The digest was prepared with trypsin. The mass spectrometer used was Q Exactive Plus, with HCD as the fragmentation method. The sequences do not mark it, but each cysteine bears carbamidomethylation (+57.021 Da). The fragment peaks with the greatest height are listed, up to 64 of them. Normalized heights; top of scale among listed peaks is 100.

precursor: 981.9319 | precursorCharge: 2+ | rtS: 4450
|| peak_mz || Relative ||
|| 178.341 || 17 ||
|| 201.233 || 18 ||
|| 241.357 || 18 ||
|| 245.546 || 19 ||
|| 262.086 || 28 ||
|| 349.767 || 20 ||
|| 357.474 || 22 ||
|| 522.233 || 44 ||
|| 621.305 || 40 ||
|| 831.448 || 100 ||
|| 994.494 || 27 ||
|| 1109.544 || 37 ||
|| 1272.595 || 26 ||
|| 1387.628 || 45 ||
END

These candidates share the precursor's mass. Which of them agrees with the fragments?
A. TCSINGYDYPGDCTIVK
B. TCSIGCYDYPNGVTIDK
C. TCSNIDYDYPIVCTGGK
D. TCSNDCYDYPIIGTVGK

The answer is C, TCSNIDYDYPIVCTGGK. Totals of matched b and y ions: 2 for A, 1 for B, 8 for C and 1 for D.

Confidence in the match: 99%
Annotated peaks:
- 262.086: b2
- 522.233: y5
- 621.305: y6
- 831.448: y8
- 994.494: y9
- 1109.544: y10
- 1272.595: y11
- 1387.628: y12